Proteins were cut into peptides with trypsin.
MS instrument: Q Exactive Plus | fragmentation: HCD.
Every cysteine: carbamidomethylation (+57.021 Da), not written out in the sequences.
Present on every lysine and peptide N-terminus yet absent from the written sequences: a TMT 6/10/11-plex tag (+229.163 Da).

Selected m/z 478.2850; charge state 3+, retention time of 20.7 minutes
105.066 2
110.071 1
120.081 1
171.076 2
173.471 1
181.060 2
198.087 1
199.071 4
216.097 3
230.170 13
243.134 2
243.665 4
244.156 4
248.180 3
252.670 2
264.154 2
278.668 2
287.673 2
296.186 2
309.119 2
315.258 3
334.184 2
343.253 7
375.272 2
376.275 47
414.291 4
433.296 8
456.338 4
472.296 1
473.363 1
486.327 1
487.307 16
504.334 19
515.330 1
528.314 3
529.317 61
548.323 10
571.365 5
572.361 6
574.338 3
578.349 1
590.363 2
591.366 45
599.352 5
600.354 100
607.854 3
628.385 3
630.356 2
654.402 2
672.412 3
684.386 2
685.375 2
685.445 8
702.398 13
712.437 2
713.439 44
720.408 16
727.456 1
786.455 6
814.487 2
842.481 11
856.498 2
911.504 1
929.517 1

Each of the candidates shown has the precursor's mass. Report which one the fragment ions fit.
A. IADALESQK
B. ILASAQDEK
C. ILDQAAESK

A, i.e. IADALESQK.

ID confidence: firm
Assigned peaks: 600.35 -> b4+; 529.32 -> b3+; 376.28 -> y1+; 591.37 -> y3+; 713.44 -> b5+; 504.33 -> y2+; 720.41 -> y4+; 487.31 -> y2-NH3+; 230.17 -> cleaved tag; 702.40 -> y4-H2O+; 842.48 -> b6+; 685.45 -> a5+; 343.25 -> b1+; 572.36 -> a4+; 244.16 -> y2-NH3++; 414.29 -> b2+; 216.10 -> SQ internal; 574.34 -> y3-NH3+; 315.26 -> a1+; 814.49 -> a6+; 287.67 -> y3-NH3++; 296.19 -> y3++; 252.67 -> y2++; 243.13 -> LE internal; 198.09 -> SQ-H2O internal; 911.50 -> b7-H2O+; 929.52 -> b7+